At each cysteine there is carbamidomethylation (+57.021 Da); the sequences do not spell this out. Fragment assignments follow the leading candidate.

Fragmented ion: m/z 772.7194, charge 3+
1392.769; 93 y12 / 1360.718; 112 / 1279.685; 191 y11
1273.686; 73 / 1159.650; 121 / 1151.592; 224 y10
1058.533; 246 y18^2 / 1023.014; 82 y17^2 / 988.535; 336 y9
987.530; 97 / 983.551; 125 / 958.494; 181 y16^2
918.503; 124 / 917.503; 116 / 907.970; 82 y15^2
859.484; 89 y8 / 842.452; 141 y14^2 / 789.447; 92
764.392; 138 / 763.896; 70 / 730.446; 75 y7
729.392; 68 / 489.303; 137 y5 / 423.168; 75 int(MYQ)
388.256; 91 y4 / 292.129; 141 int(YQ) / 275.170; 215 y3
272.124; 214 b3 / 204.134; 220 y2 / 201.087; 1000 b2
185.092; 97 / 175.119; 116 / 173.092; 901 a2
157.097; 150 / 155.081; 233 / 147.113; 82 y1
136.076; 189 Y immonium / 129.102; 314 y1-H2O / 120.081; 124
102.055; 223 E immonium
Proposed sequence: AEAETMYQIKYEELQTLAGK
Estimated probability: 0.99
Modifications: none | Monoisotopic mass: 2315.1355 Da | Explained intensity: 75% | Cleavages seen: 16 of 19 | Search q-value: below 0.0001 | Protein: Keratin, type II cytoskeletal 8 (Krt8, P11679) | Precursor neutral mass: 2315.136 Da

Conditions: This one is from Mus musculus. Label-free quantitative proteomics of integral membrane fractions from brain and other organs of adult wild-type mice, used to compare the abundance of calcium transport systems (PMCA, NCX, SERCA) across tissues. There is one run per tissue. Sample details: genotype: wild type; material: spleen; extract: integral membrane fraction (carbonate-extracted); time: adult. Protease: trypsin.